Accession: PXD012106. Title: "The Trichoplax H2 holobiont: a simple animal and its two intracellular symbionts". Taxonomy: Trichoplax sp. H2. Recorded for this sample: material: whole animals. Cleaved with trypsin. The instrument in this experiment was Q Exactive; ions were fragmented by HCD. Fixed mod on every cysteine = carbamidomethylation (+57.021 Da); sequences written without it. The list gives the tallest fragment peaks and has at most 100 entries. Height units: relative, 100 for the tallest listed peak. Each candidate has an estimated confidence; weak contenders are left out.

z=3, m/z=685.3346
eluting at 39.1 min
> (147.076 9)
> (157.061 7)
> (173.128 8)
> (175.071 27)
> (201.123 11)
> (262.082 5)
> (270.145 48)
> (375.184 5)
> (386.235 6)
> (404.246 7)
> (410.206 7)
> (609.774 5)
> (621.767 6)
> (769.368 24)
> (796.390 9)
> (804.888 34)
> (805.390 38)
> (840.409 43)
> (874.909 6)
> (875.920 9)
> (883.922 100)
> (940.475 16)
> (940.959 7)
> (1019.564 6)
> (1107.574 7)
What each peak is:
404.246,y3 +KEK
769.368,y13++
804.888,y14++ +A
840.409,y15++ +A
883.922,y16++ +S
940.475,y17++ +L
175.071,b2 +SS
375.184,b4 +LS
386.235,y3-H2O
874.909,y16-H2O++
157.061,b2-H2O
270.145,b3-H2O
147.076,a2
173.128,SL-CO internal
201.123,SL internal
805.390,y14++ M+1
Sequence: SSLSAATSNESTQEEKKEK [good, 90%]
PTMs: none; Chemical formula: C82H140N24O37; Monoisotopic mass: 2052.9811 Da; Share of listed intensity explained: 86%; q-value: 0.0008; Source protein: C2 domain-containing protein (TRIADDRAFT_60419, B3S861); Residues: 40-58